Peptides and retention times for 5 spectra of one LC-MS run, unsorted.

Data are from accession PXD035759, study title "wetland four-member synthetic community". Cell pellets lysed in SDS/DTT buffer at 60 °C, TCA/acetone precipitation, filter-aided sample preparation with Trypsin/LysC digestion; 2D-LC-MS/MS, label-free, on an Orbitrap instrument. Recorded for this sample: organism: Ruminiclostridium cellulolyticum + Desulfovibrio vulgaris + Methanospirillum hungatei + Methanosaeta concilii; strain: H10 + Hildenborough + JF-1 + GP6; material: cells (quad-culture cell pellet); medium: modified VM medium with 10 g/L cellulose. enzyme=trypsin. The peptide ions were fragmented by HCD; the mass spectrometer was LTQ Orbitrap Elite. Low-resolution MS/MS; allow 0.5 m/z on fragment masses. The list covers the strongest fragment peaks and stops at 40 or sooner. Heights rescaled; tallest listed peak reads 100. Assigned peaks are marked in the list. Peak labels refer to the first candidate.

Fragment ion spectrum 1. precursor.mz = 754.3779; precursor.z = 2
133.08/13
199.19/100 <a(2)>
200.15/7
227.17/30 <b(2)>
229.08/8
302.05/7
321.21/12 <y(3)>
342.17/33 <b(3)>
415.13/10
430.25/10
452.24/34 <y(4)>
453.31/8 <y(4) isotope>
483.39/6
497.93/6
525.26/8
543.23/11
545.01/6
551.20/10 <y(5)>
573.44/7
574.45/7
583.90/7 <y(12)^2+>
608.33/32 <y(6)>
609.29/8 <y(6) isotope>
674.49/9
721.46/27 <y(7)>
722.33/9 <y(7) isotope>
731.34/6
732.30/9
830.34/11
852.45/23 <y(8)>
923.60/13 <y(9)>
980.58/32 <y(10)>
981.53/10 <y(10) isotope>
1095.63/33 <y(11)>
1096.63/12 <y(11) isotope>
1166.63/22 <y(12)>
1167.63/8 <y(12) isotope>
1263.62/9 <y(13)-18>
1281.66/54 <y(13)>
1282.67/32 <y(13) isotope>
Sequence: LIDADGAMLGVMSSK
Estimated confidence: 99%
RT (min): 43.3

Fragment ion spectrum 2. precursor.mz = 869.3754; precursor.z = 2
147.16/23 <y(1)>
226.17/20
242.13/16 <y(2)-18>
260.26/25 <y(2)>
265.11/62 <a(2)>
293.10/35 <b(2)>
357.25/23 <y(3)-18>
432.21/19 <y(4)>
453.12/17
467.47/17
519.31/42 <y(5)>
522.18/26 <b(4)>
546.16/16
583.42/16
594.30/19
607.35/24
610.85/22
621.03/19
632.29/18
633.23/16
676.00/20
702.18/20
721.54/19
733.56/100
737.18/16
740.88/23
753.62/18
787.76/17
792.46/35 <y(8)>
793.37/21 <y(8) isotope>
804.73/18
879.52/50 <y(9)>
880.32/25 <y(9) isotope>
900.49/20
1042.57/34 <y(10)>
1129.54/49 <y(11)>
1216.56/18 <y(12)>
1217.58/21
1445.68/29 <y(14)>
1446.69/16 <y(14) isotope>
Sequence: YENDSSYSSSVSGDIK
Estimated confidence: 99%
RT (min): 22.6

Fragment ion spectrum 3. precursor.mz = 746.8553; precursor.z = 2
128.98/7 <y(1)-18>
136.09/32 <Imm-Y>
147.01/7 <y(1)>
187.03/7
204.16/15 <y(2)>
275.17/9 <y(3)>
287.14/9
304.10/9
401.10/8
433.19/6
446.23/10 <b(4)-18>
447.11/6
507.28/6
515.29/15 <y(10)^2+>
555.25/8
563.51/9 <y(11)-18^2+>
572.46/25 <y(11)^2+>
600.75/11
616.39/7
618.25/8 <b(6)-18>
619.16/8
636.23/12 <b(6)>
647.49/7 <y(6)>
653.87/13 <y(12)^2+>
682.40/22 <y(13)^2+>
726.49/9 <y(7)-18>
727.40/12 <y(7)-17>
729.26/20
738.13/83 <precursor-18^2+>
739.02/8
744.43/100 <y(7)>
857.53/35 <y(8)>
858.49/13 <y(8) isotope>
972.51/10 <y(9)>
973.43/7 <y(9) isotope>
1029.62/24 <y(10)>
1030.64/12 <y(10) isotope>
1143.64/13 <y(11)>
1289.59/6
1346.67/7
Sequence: EGYNGDLPSREAGK
Estimated confidence: 99%
RT (min): 14.1

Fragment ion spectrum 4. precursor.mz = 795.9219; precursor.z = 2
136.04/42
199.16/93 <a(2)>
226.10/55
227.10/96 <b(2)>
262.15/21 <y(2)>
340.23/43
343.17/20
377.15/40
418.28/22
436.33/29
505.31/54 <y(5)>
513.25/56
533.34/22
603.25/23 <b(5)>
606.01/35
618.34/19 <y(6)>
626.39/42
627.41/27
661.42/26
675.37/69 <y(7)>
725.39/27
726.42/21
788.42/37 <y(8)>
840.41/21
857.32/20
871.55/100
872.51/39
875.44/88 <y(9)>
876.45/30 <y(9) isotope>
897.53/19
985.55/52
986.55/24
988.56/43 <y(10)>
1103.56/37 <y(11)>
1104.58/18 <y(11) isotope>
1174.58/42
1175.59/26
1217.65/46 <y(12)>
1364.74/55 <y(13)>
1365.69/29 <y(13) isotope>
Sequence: ILFNDISLGIGEGDK
Estimated confidence: 99%
RT (min): 50.2

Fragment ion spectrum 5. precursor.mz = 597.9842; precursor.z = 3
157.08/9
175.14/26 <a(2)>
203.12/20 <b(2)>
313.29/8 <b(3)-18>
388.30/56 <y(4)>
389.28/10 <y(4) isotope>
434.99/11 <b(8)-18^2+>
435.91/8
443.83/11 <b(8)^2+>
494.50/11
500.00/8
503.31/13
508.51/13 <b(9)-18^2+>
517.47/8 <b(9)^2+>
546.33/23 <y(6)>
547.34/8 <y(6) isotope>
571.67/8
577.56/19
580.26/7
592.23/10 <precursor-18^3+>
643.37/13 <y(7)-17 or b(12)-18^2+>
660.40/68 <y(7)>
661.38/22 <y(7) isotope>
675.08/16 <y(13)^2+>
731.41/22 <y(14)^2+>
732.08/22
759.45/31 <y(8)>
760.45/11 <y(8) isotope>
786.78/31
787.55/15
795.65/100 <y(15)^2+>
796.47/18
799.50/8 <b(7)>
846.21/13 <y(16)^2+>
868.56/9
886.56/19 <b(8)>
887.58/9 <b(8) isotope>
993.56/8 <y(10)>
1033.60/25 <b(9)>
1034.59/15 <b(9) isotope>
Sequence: TTQLRAQSFVNGTPSGK
Estimated confidence: 99%
RT (min): 21.4